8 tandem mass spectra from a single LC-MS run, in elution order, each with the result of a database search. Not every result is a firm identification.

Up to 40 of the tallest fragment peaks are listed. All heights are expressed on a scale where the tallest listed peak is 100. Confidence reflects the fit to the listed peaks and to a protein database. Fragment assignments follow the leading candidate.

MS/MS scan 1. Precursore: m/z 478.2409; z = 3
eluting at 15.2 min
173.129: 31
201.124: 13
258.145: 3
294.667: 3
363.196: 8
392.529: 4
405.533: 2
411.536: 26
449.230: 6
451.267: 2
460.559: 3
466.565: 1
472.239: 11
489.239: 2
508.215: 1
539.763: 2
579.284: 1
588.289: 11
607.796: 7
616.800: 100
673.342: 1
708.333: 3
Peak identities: 451.267 = y3+, 294.667 = y4++, 363.196 = y5++, 489.239 = y7++, 539.763 = y8++, 588.289 = y9++, 392.529 = y9+++, 616.800 = y10++, 411.536 = y10+++, 673.342 = y11++, 449.230 = y11+++, 201.124 = b2+, 258.145 = b3+, 708.333 = b7+, 579.284 = y9-H2O++, 607.796 = y10-H2O++, 173.129 = a2+, 472.239 = precursor-H2O+++
First choice: SLGPTHDHHYIR (confident, 99%)
Modifications: none; Monoisotopic mass: 1431.7007 Da

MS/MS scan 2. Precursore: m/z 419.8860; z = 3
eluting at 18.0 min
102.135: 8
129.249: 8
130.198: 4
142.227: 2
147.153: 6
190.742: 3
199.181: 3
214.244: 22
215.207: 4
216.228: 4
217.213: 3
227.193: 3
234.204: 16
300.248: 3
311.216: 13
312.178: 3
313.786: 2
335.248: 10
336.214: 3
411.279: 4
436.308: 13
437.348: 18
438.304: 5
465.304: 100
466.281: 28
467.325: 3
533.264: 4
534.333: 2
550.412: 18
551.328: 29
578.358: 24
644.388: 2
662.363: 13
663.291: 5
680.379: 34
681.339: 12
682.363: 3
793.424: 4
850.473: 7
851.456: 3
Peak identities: 533.264 = y5-H2O+, 663.291 = y6-NH3+
First choice: RGPPGLEDTTSK (tentative, 60%)

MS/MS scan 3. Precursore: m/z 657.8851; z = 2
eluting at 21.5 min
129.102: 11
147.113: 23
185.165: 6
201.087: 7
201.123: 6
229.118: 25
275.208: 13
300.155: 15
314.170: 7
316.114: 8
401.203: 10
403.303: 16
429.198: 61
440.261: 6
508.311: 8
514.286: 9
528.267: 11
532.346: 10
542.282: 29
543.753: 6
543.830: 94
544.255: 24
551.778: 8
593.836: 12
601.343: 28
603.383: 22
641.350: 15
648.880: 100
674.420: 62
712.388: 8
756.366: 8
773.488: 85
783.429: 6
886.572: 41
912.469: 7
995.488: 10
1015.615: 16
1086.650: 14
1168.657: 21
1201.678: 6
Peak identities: 147.113 = y1+, 275.208 = y2+, 403.303 = y3+, 532.346 = y4+, 603.383 = y5+, 674.420 = y6+, 773.488 = y7+, 886.572 = y8+, 1015.615 = y9+, 508.311 = y9++, 1086.650 = y10+, 543.830 = y10++, 1201.678 = y11+, 601.343 = y11++, 229.118 = b2+, 300.155 = b3+, 429.198 = b4+, 542.282 = b5+, 641.350 = b6+, 712.388 = b7+, 783.429 = b8+, 912.469 = b9+, 1168.657 = b11+, 129.102 = y1-H2O+, 201.123 = a2+, 401.203 = a4+, 514.286 = a5+, 648.880 = precursor-H2O++, 201.087 = AE internal, 314.170 = AEI internal, 316.114 = DAE internal
First choice: LDAEIVAAEKKK (confident, 99%)
Modifications: none; Monoisotopic mass: 1313.7555 Da

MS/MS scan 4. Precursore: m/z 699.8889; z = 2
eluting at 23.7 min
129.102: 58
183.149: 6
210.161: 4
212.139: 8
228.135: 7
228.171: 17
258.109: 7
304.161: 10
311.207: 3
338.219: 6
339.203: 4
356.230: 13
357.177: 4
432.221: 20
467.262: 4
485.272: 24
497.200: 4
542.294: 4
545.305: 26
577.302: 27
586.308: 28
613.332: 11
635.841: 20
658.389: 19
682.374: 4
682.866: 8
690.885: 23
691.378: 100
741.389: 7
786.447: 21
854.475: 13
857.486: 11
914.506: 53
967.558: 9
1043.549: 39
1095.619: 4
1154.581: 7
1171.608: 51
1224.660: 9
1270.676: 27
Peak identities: 304.161 = y2+, 432.221 = y3+, 545.305 = y4+, 658.389 = y5+, 786.447 = y6+, 857.486 = y7+, 914.506 = y8+, 1043.549 = y9+, 1171.608 = y10+, 586.308 = y10++, 1270.676 = y11+, 635.841 = y11++, 228.171 = b2+, 356.230 = b3+, 485.272 = b4+, 542.294 = b5+, 613.332 = b6+, 741.389 = b7+, 854.475 = b8+, 967.558 = b9+, 1095.619 = b10+, 1224.660 = b11+, 1154.581 = y10-NH3+, 577.302 = y10-H2O++, 210.161 = b2-H2O+, 338.219 = b3-H2O+, 339.203 = b3-NH3+, 467.262 = b4-H2O+, 690.885 = precursor-H2O++, 691.378 = precursor-NH3++, 228.135 = VQ internal, 258.109 = QE internal, 357.177 = VQE internal
First choice: KVQEGAQILQER (confident, 99%)
Modifications: none; Monoisotopic mass: 1397.7627 Da

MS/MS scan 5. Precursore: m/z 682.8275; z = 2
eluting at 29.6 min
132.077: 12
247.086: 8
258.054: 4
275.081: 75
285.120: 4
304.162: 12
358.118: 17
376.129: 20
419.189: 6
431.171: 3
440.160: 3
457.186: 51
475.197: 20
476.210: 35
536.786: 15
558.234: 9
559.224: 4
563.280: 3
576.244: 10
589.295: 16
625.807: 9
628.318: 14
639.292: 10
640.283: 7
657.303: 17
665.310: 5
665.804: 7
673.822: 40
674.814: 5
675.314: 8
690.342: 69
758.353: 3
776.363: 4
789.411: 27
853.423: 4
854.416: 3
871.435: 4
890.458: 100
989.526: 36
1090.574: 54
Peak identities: 304.162 = y2+, 419.189 = y3+, 476.210 = y4+, 589.295 = y5+, 690.342 = y6+, 789.411 = y7+, 890.458 = y8+, 989.526 = y9+, 1090.574 = y10+, 625.807 = y11++, 275.081 = b2+, 376.129 = b3+, 475.197 = b4+, 576.244 = b5+, 675.314 = b6+, 776.363 = b7+, 536.786 = y10-H2O++, 258.054 = b2-NH3+, 358.118 = b3-H2O+, 457.186 = b4-H2O+, 558.234 = b5-H2O+, 559.224 = b5-NH3+, 657.303 = b6-H2O+, 758.353 = b7-H2O+, 871.435 = b8-H2O+, 247.086 = a2+, 673.822 = precursor-H2O++
First choice: NC(cam)TVTVTLGDER (confident, 99%)
Modifications: carbamidomethylation on C2; Monoisotopic mass: 1363.6402 Da

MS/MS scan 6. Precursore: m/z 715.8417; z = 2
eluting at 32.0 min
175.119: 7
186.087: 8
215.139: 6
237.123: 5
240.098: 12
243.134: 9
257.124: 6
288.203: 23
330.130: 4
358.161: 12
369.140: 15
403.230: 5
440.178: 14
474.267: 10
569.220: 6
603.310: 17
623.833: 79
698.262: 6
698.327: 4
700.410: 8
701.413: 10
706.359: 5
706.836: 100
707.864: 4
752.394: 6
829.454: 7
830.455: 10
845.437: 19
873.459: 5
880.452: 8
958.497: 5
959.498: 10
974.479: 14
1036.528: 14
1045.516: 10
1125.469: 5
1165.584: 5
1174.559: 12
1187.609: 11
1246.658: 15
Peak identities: 175.119 = y1+, 288.203 = y2+, 403.230 = y3+, 474.267 = y4+, 603.310 = y5+, 845.437 = y7+, 974.479 = y8+, 1045.516 = y9+, 1174.559 = y10+, 257.124 = b2+, 240.098 = b2-NH3+, 369.140 = b3-NH3+, 440.178 = b4-NH3+, 569.220 = b5-NH3+, 698.262 = b6-NH3+, 1125.469 = b10-H2O+, 706.836 = precursor-H2O++, 330.130 = EAE internal
First choice: QQEAEELEADIR (confident, 99%)
Modifications: none; Monoisotopic mass: 1429.6685 Da
Likely also present: IEDLEEGQQVIR (2+), giving 243.134 = b2+, 358.161 = b3+, 700.410 = y6+, 829.454 = y7+, 958.497 = y8+

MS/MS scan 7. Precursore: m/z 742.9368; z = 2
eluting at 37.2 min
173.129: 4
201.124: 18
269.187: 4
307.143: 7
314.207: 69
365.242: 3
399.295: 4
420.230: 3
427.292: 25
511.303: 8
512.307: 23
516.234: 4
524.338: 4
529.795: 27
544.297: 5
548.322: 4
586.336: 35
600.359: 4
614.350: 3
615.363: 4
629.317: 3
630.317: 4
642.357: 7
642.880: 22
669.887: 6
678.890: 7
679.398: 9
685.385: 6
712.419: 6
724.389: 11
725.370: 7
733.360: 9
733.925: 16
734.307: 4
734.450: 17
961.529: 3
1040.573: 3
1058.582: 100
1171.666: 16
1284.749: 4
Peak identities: 307.143 = y2+, 420.230 = y3+, 548.322 = y4+, 685.385 = y5+, 961.529 = y7+, 1058.582 = y8+, 529.795 = y8++, 1171.666 = y9+, 586.336 = y9++, 1284.749 = y10+, 642.880 = y10++, 201.124 = b2+, 314.207 = b3+, 427.292 = b4+, 524.338 = b5+, 669.887 = b11++, 173.129 = a2+, 399.295 = a4+, 733.925 = precursor-H2O++
First choice: SLILPYIHKLC(cam)K (confident, 99%)
Modifications: carbamidomethylation on C11; Monoisotopic mass: 1483.8585 Da

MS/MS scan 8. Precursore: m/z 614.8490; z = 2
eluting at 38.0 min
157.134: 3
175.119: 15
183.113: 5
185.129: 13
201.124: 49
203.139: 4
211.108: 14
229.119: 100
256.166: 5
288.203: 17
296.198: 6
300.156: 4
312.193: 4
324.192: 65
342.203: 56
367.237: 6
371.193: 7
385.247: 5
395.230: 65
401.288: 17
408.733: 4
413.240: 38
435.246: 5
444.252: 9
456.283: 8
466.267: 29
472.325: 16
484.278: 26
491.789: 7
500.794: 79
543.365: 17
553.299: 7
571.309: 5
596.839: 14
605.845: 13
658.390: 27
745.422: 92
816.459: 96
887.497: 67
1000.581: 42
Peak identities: 175.119 = y1+, 288.203 = y2+, 401.288 = y3+, 472.325 = y4+, 543.365 = y5+, 658.390 = y6+, 745.422 = y7+, 816.459 = y8+, 408.733 = y8++, 887.497 = y9+, 444.252 = y9++, 1000.581 = y10+, 500.794 = y10++, 229.119 = b2+, 342.203 = b3+, 413.240 = b4+, 484.278 = b5+, 571.309 = b6+, 435.246 = y9-H2O++, 491.789 = y10-H2O++, 211.108 = b2-H2O+, 324.192 = b3-H2O+, 395.230 = b4-H2O+, 466.267 = b5-H2O+, 553.299 = b6-H2O+, 201.124 = a2+, 385.247 = a4+, 456.283 = a5+, 605.845 = precursor-H2O++, 157.134 = LA-CO internal, 185.129 = LA internal, 256.166 = LAA internal, 371.193 = DAAL internal
First choice: EVLAASDAALLR (confident, 99%)
Modifications: none; Monoisotopic mass: 1227.6823 Da

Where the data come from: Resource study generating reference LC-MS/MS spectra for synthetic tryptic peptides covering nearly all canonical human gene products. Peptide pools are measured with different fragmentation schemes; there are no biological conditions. Conditions of this sample: run type: standard. Fragmentation by HCD. These are synthetic peptides, not a digest.